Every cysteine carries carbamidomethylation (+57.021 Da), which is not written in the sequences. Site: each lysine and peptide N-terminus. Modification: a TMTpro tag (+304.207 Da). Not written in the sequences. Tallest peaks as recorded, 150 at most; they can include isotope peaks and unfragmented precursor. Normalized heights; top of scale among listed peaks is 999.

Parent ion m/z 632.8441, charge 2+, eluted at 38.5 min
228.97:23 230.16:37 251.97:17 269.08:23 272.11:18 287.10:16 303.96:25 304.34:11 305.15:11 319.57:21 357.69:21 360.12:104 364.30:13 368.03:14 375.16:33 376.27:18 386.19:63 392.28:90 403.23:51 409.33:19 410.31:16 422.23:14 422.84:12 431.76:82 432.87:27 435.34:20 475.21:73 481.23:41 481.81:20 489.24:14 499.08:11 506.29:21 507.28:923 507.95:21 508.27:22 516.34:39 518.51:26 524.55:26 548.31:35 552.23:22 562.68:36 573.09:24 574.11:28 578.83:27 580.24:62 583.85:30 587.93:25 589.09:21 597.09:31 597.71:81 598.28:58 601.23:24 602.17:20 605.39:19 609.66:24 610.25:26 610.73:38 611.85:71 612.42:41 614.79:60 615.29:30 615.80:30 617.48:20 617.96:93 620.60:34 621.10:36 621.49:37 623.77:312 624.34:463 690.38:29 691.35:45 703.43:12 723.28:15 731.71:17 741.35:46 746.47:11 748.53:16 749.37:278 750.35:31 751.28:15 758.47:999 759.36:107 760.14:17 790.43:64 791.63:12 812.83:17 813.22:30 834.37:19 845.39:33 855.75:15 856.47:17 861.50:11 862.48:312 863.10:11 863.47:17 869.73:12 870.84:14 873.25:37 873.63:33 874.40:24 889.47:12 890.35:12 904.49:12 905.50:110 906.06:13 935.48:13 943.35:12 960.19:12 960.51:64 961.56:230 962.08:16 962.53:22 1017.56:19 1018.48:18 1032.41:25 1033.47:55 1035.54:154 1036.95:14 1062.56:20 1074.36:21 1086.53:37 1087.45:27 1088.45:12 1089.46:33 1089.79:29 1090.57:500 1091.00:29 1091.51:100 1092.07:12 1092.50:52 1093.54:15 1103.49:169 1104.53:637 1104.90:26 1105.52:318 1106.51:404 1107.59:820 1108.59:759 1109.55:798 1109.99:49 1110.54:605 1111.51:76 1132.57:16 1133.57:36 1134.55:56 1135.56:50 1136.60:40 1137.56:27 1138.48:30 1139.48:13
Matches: {"SDNQIVER": "very high, 99%"}
Chemical formula: C46[13C]7H90N14[15N]2O19 | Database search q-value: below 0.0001
Peaks accounted for: 386.19 (y3-NH3); 392.28 (b1); 403.23 (y3); 507.28 (b2); 516.34 (y4); 624.34 (p-H2O 2+); 749.37 (b4); 750.35 (b4 isotope); 758.47 (y6); 759.36 (y6 isotope); 862.48 (b5); 961.56 (b6); 1090.57 (b7)

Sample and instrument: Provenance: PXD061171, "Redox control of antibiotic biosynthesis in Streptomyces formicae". The sample was taken from Streptomyces formicae. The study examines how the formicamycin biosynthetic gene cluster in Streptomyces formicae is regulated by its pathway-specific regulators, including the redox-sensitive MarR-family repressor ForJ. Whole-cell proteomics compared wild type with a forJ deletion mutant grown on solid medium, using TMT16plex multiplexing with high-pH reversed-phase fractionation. Sample details: material: whole-cell biomass; medium: SFM agar; time: 5 days growth. Proteolysis: trypsin. Spectra from Orbitrap Eclipse, fragmentation method CID. Fragment m/z values are accurate only to about 0.5.